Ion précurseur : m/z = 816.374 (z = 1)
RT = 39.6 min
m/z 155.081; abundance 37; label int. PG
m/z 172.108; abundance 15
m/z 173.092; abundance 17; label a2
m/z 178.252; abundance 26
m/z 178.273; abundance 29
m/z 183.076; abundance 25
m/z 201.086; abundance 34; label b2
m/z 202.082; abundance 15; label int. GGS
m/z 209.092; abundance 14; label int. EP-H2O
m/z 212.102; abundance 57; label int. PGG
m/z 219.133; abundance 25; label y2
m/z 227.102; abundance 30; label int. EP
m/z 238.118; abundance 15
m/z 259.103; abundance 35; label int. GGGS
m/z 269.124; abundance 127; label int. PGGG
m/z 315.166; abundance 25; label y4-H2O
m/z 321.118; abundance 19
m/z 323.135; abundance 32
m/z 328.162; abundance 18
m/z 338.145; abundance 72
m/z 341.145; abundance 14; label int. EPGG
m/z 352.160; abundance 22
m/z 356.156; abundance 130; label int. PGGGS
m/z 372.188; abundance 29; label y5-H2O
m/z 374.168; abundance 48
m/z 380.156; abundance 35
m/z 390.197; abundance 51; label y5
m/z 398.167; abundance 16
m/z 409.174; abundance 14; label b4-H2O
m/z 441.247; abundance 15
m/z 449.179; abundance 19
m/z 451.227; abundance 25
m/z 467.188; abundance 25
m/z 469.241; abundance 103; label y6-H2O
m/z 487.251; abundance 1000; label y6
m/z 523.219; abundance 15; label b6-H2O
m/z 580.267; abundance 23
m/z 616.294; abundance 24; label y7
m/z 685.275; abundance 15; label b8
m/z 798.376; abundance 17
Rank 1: EAEPGGGSL
Reliability: 0.99
Monoisotopic mass: 815.3661 Da; Protein's organism: Homo sapiens; Precursor neutral mass: 815.367 Da

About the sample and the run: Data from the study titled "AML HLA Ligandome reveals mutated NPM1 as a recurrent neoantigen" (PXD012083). Sample origin: Homo sapiens. Conditions of this sample: clinical group: acute myeloid leukemia; extract: HLA-bound peptides (immunoprecipitation). Measurement was carried out with no protease digestion. Acquired with HCD fragmentation.